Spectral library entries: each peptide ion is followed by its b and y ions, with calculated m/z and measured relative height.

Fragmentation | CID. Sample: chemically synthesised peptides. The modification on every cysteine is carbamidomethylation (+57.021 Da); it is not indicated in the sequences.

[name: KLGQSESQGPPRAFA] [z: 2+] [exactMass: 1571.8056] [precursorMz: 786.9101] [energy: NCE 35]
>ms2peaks
242.1863; 30 <b2>
299.2078; 30 <b3>
308.1605; 10 <y3>
365.6901; 100 <b7^2>
427.2664; 40 <b4>
464.2616; 80 <y4>
514.2984; 40 <b5>
555.2829; 10 <b11^2>
561.3143; 160 <y5>
633.3335; 290 <b12^2>
637.8098; 10 <y12^2>
643.3409; 220 <b6>
658.3671; 820 <y6>
666.3206; 70 <y13^2>
668.8521; 260 <b13^2>
715.3886; 1000 <y7>
722.8626; 270 <y14^2>
730.3730; 140 <b7>
742.3862; 790 <b14^2>
843.4471; 250 <y8>
858.4316; 280 <b8>
915.4531; 280 <b9>
930.4792; 840 <y9>
1012.5058; 70 <b10>
1059.5217; 310 <y10>
1109.5586; 40 <b11>
1146.5538; 690 <y11>
1274.6124; 130 <y12>
1331.6339; 730 <y13>
1444.7179; 260 <y14>
END

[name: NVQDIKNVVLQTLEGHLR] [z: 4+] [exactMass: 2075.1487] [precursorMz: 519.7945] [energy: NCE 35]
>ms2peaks
213.1346; 10 <y3^2>
214.1186; 10 <b2>
241.6453; 20 <y4^2>
288.2030; 20 <y2>
342.1772; 20 <b3>
349.6952; 50 <b6^2>
356.2050; 30 <y9^3>
362.7086; 20 <y6^2>
389.2278; 30 <y10^3>
406.7167; 50 <b7^2>
413.2325; 50 <y7^2>
422.2506; 10 <y11^3>
425.2619; 30 <y3>
456.2509; 540 <b8^2>
457.2041; 110 <b4>
460.2649; 30 <y12^3>
477.2618; 140 <y8^2>
482.2834; 70 <y4>
502.9632; 20 <y13^3>
505.7851; 150 <b9^2>
533.8038; 610 <y9^2>
562.3271; 20 <b10^2>
570.2882; 10 <b5>
579.0002; 120 <y15^3>
583.3380; 1000 <y10^2>
596.9916; 10 <b16^3>
611.3260; 170 <y5>
626.3564; 10 <b11^2>
632.8723; 100 <y11^2>
634.6863; 20 <b17^3>
654.7092; 120 <y17^3>
676.8802; 20 <b12^2>
689.8937; 140 <y12^2>
698.3832; 40 <b6>
724.4100; 30 <y6>
797.9436; 10 <b14^2>
812.4261; 30 <b7>
825.4577; 60 <y7>
826.4543; 30 <b15^2>
911.4945; 30 <b8>
END

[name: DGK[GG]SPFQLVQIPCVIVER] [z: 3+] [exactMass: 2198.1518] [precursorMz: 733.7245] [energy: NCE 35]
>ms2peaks
300.1428; 20 <b5^2>
304.1616; 20 <y2>
373.6770; 20 <b6^2>
388.2102; 20 <y6^2>
403.2299; 50 <y3>
415.1936; 90 <b3>
436.7366; 440 <y7^2>
437.7063; 60 <b7^2>
493.2786; 130 <y8^2>
494.2484; 40 <b8^2>
502.2256; 120 <b4>
516.3140; 90 <y4>
543.7825; 70 <b9^2>
557.3079; 80 <y9^2>
599.2784; 50 <b5>
606.8421; 80 <y10^2>
607.8118; 280 <b10^2>
615.3824; 90 <y5>
663.3841; 80 <y11^2>
664.3539; 350 <b11^2>
712.8802; 120 <b12^2>
746.3468; 30 <b6>
775.4131; 40 <y6>
792.8956; 20 <b13^2>
842.4298; 40 <b14^2>
849.4740; 70 <y14^2>
872.4658; 1000 <y7>
892.9900; 110 <y15^2>
898.9718; 80 <b15^2>
948.5060; 50 <b16^2>
985.5499; 140 <y8>
987.4894; 170 <b8>
1013.0273; 20 <b17^2>
1014.0590; 30 <y16^2>
1042.5697; 10 <y17^2>
1086.5579; 60 <b9>
1113.6085; 110 <y9>
1212.6769; 10 <y10>
1214.6165; 50 <b10>
1327.7004; 100 <b11>
END